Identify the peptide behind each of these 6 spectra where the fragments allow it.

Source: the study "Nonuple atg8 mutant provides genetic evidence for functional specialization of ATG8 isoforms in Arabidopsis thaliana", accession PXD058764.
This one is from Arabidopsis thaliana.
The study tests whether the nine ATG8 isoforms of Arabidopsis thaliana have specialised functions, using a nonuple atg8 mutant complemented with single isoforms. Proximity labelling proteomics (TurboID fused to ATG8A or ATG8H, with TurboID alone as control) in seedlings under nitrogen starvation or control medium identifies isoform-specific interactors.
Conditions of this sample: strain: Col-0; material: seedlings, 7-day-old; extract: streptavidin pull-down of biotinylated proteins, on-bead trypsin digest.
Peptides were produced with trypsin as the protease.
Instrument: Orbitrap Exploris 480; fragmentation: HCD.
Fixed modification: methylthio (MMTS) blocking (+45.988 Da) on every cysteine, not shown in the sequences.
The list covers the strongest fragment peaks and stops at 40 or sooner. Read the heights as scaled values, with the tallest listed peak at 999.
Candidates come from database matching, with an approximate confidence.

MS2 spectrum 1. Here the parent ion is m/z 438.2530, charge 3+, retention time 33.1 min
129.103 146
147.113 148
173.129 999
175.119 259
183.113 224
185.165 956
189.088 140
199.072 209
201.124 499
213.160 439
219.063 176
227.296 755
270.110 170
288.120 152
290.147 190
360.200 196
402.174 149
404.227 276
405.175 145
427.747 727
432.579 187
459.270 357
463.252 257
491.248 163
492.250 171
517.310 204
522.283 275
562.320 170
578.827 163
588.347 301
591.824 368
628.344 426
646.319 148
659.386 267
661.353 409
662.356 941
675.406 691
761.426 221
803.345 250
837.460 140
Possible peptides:
1. IRLRAEDVQGR, 90%
Elemental formula: C54H97N21O17
Explained intensity: 19%
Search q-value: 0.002
Peak identities: 175.119 is y1 | 360.200 is y3 | 427.747 is b7²⁺ | 432.579 is precursor-NH3³⁺ | 459.270 is y4 | 522.283 is y9²⁺ | 591.824 is y10-NH3²⁺ | 837.460 is b7-NH3

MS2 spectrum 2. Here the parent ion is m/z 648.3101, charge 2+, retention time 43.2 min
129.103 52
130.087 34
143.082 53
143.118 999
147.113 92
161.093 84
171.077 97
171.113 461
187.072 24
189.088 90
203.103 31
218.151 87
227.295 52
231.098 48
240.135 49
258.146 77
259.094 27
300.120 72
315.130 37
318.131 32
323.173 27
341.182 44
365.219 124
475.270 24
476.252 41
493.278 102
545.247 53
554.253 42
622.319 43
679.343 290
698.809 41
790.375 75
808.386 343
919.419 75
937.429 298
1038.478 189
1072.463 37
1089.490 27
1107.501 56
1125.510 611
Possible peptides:
1. AVSTEEGEQFAK, 99%
Elemental formula: C55H86N14O22
Explained intensity: 94%
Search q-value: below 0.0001
Species: Arabidopsis thaliana
Peak identities: 129.103 is y1-H2O | 130.087 is y1-NH3 | 143.118 is a2 | 147.113 is y1 | 161.093 is internal ST-CO | 171.077 is internal ST-H2O | 171.113 is b2 | 187.072 is internal EG | 189.088 is internal ST | 203.103 is internal TE-CO | 218.151 is y2 | 231.098 is internal TE | 240.135 is b3-H2O | 258.146 is b3 | 259.094 is internal EE | 300.120 is internal STE-H2O | 315.130 is internal GEQ | 318.131 is internal STE | 341.182 is b4-H2O | 365.219 is y3 | 475.270 is y4-H2O | 476.252 is y4-NH3 | 493.278 is y4 | 554.253 is y10-H2O²⁺ | 622.319 is y5 | 679.343 is y6 | 790.375 is y7-H2O | 808.386 is y7 | 919.419 is y8-H2O | 937.429 is y8 | 1038.478 is y9 | 1107.501 is y10-H2O | 1125.510 is y10

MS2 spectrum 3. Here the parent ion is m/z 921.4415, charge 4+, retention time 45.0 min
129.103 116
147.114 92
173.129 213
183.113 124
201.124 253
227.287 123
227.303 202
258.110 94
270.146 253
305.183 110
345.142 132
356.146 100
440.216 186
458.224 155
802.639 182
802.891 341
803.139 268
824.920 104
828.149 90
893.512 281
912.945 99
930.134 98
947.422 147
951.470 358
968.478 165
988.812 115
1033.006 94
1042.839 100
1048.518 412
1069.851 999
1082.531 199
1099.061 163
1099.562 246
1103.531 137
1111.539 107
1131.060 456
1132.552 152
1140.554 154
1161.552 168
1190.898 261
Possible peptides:
1. LSSSTPEEPDHNKPVEGTETATRPATNAELM[+15.9949]ASAK, 90%
Elemental formula: C152H248N44O60S
Explained intensity: 58%
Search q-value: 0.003
Peak identities: 129.103 is y1-H2O | 147.114 is y1 | 173.129 is a2 | 183.113 is b2-H2O | 201.124 is b2 | 270.146 is b3-H2O | 305.183 is y3 | 356.146 is internal PEE | 458.224 is b5-H2O | 824.920 is y16²⁺ | 951.470 is y27³⁺ | 968.478 is y19²⁺ | 1033.006 is y20²⁺ | 1069.851 is y30³⁺ | 1082.531 is y21²⁺ | 1099.061 is y22-CH4SO²⁺ | 1099.562 is y22-CH4SO²⁺ isotope | 1103.531 is y31³⁺ | 1131.060 is y22²⁺ | 1132.552 is y32³⁺ | 1161.552 is y33³⁺

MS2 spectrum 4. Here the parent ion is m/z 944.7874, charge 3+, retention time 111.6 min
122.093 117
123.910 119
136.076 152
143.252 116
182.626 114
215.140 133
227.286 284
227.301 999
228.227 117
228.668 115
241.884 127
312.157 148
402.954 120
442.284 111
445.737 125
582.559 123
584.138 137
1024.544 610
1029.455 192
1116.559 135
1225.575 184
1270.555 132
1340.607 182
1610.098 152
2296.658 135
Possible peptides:
1. KDTYGVYSDPVDPEELPDYFEIIK, 60%
Peak identities: 136.076 is immonium Y | 312.157 is internal DPV | 1024.544 is y8 | 1029.455 is b9 | 1225.575 is b11 | 1340.607 is b12

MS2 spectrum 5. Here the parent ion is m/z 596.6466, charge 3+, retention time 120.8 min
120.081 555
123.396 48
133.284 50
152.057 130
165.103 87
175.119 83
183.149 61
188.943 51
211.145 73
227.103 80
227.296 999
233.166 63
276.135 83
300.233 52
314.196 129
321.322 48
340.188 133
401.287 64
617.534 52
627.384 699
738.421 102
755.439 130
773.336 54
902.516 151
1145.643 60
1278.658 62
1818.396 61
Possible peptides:
1. LNGCPIELFQPEILR, 90%
Elemental formula: C80H130N20O22S2
Explained intensity: 58%
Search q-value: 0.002
Peak identities: 120.081 is immonium F | 175.119 is y1 | 183.149 is internal PI-CO | 211.145 is internal PI | 227.103 is internal PE | 276.135 is internal FQ | 314.196 is y5²⁺ | 340.188 is internal PIE | 401.287 is y3 | 627.384 is y5 | 738.421 is y6-NH3 | 755.439 is y6 | 773.336 is b7 | 902.516 is y7

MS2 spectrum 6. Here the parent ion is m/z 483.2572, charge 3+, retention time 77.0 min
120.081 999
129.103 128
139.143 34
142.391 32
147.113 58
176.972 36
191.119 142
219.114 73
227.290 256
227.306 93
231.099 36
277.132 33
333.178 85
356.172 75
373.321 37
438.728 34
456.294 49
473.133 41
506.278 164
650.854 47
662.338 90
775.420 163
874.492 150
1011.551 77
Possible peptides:
1. FAAFHVLSLEGEK, 85%
2. FAAFHVLSIEGEK, 15%
Leucine and isoleucine cannot be told apart here.
Elemental formula: C68H102N16O19
Explained intensity: 77%
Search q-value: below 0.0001
Peak identities, assuming the first: 120.081 is immonium F | 129.103 is y1-H2O | 147.113 is y1 | 191.119 is a2 | 219.114 is b2 | 333.178 is y3 | 356.172 is internal AFH | 506.278 is y9²⁺ | 650.854 is y12²⁺ | 662.338 is y6 | 775.420 is y7 | 874.492 is y8 | 1011.551 is y9